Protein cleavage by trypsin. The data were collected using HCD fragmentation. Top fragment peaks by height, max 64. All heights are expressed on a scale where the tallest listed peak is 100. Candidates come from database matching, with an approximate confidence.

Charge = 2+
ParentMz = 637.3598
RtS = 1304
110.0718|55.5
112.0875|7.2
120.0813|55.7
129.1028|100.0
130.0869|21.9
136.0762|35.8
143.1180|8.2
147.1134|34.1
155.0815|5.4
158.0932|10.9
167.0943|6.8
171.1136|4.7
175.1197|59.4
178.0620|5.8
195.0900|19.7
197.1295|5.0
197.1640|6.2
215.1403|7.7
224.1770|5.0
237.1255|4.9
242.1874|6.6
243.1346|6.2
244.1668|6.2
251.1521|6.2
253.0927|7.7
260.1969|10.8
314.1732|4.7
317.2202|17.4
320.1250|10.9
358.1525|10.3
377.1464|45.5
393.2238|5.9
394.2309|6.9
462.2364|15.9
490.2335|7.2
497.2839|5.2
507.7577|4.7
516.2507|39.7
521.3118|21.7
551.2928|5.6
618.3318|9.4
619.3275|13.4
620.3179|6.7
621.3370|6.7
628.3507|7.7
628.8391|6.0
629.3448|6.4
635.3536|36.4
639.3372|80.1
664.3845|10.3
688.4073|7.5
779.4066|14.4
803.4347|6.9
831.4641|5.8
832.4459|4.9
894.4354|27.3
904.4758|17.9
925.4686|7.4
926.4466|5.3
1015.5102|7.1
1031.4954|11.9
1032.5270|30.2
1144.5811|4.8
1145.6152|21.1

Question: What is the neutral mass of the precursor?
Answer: (m/z − 1.00728) × 2 = 1272.705 Da.

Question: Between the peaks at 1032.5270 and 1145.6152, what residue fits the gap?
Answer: The gap amounts to 113.0882; the matching residue is leucine or isoleucine (L/I) at residue mass 113.0841.

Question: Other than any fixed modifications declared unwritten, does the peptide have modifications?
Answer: No, none.

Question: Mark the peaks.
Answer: 175.1197: y1 | 688.4073: y6 | 803.4347: y7 | 904.4758: y8 | 1032.5270: y9 | 1145.6152: y10 | 242.1874: b2 | 158.0932: y1-NH3 | 1015.5102: y9-NH3 | 507.7577: y9-H2O++ | 224.1770: b2-H2O | 628.3507: precursor-H2O++ | 628.8391: precursor-NH3++ | 112.0875: R-NH3 immonium | 629.3448: precursor-NH3++ isotope

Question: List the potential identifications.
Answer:
  KLQTDELATVR (confidence 99%)
Probable co-eluting peptide: KLHDDLTAGFR (2+, m/z 636.84): 551.2928: y5 | 664.3845: y6 | 779.4066: y7 | 894.4354: y8 | 1031.4954: y9 | 1144.5811: y10